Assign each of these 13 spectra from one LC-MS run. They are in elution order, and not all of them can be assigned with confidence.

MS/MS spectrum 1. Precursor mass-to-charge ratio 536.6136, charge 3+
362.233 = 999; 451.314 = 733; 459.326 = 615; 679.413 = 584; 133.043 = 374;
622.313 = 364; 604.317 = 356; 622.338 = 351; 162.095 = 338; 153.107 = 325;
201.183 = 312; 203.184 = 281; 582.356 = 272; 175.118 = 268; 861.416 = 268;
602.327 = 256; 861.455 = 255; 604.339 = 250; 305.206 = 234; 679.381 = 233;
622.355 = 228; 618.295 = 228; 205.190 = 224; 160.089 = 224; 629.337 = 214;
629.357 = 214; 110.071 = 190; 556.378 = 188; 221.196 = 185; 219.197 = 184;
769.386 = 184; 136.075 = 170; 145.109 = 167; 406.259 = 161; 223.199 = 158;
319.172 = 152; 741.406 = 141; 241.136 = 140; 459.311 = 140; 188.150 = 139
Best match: [iTRAQ8plex]-TESFC[Carbamidomethyl]PMK[iTRAQ8plex] (0.80)
Peak labels:
  133.043 imm C(cam)
  406.259 b1
  451.314 y1
  582.356 y2
  604.317 b3-18
  622.338 b3
  679.413 y3

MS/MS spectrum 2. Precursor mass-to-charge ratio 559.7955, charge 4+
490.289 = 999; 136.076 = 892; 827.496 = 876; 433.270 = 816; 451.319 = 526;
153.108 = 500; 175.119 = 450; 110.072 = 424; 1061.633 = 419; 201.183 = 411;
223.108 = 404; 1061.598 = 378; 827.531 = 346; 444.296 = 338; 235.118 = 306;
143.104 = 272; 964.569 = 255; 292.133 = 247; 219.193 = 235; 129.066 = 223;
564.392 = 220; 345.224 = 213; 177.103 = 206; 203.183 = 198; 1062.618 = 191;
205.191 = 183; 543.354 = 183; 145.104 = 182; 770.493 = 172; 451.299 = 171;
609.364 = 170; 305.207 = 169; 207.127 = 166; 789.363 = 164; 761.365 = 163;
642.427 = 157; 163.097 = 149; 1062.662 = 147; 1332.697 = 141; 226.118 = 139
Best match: [iTRAQ8plex]-QGFSYQC[Carbamidomethyl]PHGQVVVAVR (0.99)
Calculated monoisotopic mass: 2235.1526 Da; Error: +0.1 ppm; Backbone bonds with an ion: 11 of 16; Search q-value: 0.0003
Peak labels:
  110.072 imm H
  136.076 imm Y
  175.119 y1
  235.118 PH internal
  345.224 y3
  433.270 b1
  444.296 y4
  490.289 b2
  543.354 y5
  609.364 a3
  642.427 y6
  770.493 y7
  789.363 b11-17^2+
  827.496 y8
  964.569 y9
  1061.633 y10
  1332.697 y12-17

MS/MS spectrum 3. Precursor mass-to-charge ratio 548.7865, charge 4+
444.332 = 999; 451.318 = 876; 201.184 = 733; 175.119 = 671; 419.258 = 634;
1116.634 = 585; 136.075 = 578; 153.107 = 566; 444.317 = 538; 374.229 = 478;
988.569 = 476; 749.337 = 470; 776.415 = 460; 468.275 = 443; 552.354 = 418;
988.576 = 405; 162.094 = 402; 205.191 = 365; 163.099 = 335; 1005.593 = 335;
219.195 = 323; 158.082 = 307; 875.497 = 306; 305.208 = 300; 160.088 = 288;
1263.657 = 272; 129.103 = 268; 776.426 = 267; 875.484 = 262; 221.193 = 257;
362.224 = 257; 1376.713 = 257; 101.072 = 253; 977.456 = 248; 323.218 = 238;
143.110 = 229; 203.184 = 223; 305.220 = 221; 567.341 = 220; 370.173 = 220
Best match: [iTRAQ8plex]-RGEEVLQVPMSSTSPDR (0.90)
Calculated monoisotopic mass: 2191.1210 Da; Error: -1.9 ppm; Backbone bonds with an ion: 6 of 16; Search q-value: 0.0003
Peak labels:
  101.072 imm Q
  175.119 y1
  370.173 y3-17
  749.337 y7
  776.415 b4
  875.484 b5
  988.576 b6
  1116.634 b7

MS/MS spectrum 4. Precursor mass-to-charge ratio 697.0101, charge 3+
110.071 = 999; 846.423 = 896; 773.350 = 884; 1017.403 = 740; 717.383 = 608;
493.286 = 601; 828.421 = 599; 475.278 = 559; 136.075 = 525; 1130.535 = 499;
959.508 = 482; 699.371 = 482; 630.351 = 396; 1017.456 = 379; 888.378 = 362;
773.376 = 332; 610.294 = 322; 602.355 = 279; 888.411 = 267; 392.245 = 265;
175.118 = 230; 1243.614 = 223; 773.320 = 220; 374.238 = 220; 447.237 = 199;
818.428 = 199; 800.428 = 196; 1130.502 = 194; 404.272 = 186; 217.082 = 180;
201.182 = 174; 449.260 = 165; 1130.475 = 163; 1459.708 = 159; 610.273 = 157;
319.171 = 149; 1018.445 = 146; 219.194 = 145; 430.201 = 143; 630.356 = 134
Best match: [iTRAQ8plex]-STHSELLEDYYQSGR (0.99)
Calculated monoisotopic mass: 2088.0067 Da; Error: +0.9 ppm; Backbone bonds with an ion: 12 of 14; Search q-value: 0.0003
Peak labels:
  110.071 imm H
  136.075 imm Y
  175.118 y1
  217.082 SE internal
  319.171 y3
  392.245 b1
  430.201 y4-17
  447.237 y4
  475.278 b2-18
  493.286 b2
  602.355 a3
  610.294 y5
  630.351 b3
  699.371 b4-18
  717.383 b4
  773.350 y6
  818.428 a5
  828.421 b5-18
  846.423 b5
  888.378 y7
  959.508 b6
  1130.502 y9
  1243.614 y10

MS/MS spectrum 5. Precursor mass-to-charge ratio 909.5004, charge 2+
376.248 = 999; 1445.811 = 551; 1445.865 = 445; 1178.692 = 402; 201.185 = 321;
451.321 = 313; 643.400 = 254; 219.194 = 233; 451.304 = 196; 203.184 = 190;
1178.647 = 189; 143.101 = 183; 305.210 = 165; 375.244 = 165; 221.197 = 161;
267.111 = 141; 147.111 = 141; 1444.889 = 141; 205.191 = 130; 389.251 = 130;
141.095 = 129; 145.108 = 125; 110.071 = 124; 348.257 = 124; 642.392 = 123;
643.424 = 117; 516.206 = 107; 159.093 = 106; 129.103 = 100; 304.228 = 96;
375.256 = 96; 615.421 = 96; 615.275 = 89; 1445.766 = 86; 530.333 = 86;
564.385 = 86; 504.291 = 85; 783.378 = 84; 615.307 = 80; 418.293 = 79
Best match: [iTRAQ8plex]-SFNQSLAEWK[iTRAQ8plex] (0.60)
Peak labels:
  159.093 imm W
  451.321 y1

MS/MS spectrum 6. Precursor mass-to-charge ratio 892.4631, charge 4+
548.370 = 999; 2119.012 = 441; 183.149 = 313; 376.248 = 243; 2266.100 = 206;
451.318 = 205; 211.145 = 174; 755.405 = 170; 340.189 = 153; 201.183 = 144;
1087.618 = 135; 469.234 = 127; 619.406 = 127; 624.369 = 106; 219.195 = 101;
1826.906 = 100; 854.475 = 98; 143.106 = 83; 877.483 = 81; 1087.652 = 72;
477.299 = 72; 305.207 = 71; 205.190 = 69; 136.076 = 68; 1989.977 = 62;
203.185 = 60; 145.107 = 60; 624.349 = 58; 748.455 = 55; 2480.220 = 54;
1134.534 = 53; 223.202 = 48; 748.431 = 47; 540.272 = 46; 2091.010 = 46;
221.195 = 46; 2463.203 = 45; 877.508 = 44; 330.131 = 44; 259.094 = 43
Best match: [iTRAQ8plex]-ATFMVGSYGPRPEEYEFLTPIEEAPK[iTRAQ8plex] (0.99)
Calculated monoisotopic mass: 3565.8264 Da; Error: -0.9 ppm; Backbone bonds with an ion: 15 of 25; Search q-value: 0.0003
Peak labels:
  136.076 imm Y
  183.149 PI-28 internal
  211.145 PI internal
  259.094 EE internal
  330.131 EEA internal
  340.189 PIE internal
  376.248 b1
  451.318 y1
  477.299 b2
  548.370 y2
  619.406 y3
  624.369 b3
  748.455 y4
  755.405 b4
  854.475 b5
  877.483 y5
  1087.618 y7
  1826.906 b14
  1989.977 b15
  2091.010 a16
  2119.012 b16
  2266.100 b17
  2463.203 b19-17
  2480.220 b19

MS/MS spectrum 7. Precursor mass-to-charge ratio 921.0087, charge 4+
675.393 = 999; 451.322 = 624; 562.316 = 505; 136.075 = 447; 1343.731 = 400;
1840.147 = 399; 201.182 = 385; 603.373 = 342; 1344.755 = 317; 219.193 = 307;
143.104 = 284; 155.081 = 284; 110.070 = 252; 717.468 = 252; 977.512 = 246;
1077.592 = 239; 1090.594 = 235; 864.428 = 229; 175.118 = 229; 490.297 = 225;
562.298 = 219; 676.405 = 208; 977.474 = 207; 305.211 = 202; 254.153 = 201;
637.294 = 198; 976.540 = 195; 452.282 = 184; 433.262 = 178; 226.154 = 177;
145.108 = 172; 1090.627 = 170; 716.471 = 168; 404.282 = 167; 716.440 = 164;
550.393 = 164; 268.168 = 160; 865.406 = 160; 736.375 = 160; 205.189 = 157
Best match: [iTRAQ8plex]-EQIPGFTPGLAILQVGDRDDSNLYINVK[iTRAQ8plex] (0.90)
Calculated monoisotopic mass: 3680.0035 Da; Error: +0.6 ppm; Backbone bonds with an ion: 7 of 27; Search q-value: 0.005
Peak labels:
  136.075 imm Y
  268.168 IPG internal
  305.211 tag ion
  451.322 y1
  550.393 y2
  562.316 b2
  675.393 b3
  976.540 b6
  1077.592 b7
  1090.594 b18-17^2+
  1344.755 b10

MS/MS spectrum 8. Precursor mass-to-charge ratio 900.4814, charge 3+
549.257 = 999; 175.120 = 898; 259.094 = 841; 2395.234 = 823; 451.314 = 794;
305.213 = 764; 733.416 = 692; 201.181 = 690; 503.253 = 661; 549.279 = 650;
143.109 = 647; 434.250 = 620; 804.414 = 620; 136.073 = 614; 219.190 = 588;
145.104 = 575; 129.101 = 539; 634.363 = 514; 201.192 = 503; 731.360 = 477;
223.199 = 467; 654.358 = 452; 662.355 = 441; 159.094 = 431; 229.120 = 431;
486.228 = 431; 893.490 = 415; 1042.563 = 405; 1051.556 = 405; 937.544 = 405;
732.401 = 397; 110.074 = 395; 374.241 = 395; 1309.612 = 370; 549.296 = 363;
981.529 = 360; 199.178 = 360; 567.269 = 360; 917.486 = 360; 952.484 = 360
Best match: [iTRAQ8plex]-EDLAAFVEELDK[iTRAQ8plex]VEAQER (0.90)
Calculated monoisotopic mass: 2698.4275 Da; Error: -1.9 ppm; Backbone bonds with an ion: 6 of 17; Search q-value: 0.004
Peak labels:
  175.120 y1
  305.213 tag ion
  434.250 b1
  486.228 y4-17
  503.253 y4
  549.279 b2
  634.363 a3
  662.355 b3
  731.360 y6

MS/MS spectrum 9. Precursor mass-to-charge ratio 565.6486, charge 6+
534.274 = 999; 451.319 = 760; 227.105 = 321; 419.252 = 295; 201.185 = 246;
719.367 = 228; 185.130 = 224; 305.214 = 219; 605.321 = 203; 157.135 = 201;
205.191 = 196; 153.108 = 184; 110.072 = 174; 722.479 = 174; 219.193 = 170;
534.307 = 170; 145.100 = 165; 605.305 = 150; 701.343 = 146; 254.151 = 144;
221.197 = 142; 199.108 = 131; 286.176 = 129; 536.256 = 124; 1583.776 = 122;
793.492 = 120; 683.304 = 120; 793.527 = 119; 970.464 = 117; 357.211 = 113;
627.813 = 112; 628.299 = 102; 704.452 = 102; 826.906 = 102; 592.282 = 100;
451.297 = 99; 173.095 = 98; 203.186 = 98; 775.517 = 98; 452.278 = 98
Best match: [iTRAQ8plex]-NDANPETHAFVTSPEIVTALAIAGTLK[iTRAQ8plex] (0.90)
Calculated monoisotopic mass: 3387.8499 Da; Error: -0.6 ppm; Backbone bonds with an ion: 9 of 26; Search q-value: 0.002
Peak labels:
  110.072 imm H
  157.135 AL-28 internal
  185.130 AL internal
  199.108 PE-28 internal
  227.105 PE internal
  286.176 TAL internal
  305.214 tag ion
  357.211 TALA internal
  419.252 b1
  451.319 y1
  534.274 b2
  592.282 b8^2+
  605.321 b3
  627.813 b9^2+
  701.343 b10^2+
  704.452 y4-18
  719.367 b4
  722.479 y4
  793.492 y13-18^2+
  1583.776 b12-18

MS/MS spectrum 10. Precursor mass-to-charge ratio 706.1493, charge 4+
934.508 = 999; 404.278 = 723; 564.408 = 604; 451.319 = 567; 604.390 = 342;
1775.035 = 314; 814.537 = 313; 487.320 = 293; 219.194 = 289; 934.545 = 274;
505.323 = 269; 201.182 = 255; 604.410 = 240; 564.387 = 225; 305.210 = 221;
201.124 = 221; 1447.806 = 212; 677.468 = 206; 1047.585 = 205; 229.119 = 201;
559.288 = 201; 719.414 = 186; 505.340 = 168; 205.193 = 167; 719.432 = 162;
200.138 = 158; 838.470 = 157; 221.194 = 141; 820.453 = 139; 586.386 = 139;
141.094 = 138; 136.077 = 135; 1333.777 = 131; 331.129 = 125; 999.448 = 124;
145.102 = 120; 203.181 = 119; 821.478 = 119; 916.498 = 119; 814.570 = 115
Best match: none found

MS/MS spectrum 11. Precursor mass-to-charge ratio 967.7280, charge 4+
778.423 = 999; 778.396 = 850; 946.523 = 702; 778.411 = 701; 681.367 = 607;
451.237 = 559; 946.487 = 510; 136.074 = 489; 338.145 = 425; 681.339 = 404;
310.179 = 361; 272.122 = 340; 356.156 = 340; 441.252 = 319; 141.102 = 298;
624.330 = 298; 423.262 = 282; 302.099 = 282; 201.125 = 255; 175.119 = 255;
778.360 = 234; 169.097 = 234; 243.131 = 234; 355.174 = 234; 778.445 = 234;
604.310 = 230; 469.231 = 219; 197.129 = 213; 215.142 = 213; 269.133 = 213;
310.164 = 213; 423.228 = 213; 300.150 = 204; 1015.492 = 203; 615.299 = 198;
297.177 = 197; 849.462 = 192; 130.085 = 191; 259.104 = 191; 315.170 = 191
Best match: no confident match

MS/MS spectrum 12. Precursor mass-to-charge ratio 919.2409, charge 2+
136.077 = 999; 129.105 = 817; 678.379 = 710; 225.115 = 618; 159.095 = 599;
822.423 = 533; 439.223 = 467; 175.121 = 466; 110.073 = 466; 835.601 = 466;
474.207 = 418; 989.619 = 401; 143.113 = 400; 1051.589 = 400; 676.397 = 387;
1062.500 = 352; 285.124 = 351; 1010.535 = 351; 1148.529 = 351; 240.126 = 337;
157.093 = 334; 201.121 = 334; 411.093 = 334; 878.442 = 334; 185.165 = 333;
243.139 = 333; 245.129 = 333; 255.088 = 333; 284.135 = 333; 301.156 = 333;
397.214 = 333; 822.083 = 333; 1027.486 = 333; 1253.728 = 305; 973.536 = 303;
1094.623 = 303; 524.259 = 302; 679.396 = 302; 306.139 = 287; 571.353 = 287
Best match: no reliable match

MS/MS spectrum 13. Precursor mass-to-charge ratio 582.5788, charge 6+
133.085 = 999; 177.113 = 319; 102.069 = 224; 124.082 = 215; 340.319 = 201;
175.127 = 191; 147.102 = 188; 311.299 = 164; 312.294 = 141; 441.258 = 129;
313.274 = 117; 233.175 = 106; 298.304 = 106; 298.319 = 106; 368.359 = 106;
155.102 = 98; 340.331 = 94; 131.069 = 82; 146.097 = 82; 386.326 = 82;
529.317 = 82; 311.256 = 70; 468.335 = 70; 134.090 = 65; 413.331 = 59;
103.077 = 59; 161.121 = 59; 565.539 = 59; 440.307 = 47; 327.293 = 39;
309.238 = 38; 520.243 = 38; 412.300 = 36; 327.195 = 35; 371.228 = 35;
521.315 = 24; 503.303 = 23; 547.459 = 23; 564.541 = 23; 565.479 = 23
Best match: not identified

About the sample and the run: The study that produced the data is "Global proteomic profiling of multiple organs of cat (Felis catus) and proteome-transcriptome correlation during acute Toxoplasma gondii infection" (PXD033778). The sample was sourced from Felis catus. Experimental condition: time: 7 days post-infection. The digestion used trypsin. Instrument | TripleTOF 5600.